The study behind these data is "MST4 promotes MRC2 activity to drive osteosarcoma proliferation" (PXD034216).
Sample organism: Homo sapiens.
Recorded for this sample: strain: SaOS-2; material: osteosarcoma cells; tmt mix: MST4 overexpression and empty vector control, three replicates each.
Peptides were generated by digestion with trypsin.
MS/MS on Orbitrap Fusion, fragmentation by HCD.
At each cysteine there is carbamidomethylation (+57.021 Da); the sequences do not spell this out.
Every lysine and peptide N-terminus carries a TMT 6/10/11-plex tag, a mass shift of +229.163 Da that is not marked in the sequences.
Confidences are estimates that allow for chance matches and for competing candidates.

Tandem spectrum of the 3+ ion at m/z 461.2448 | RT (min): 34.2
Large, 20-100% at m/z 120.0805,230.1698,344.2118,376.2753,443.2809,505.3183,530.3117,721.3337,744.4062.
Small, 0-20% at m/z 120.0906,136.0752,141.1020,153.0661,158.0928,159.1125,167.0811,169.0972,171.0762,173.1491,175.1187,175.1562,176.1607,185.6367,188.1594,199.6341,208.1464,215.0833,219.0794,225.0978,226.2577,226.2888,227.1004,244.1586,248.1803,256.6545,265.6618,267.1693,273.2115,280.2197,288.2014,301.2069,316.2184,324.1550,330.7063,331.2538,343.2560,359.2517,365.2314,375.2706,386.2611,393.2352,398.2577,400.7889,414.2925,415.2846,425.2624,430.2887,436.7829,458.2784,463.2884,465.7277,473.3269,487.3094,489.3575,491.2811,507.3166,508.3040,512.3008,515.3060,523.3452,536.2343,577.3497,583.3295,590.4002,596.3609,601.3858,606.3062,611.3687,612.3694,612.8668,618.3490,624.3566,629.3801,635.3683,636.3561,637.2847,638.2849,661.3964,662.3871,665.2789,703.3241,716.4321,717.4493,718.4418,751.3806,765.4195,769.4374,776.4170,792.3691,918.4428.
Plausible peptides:
* NFDDAT(-h2o)MK [very likely]
Molecular formula: C55[13C]8H98N12[15N]2O18S
Bonds covered: 7 of 7
Precursor neutral mass: 1380.713 Da
Fragment assignments: y1 (376.2753), whole tag (230.1698), b1 (344.2118), imm F (120.0805), b4 (721.3337), b2 (491.2811), b3 (606.3062), y2 (507.3166), b5 (792.3691), a2 (463.2884), y4 (661.3964), a1 (316.2184), y5 (776.4170), y1-NH3 (359.2517), b4-H2O (703.3241)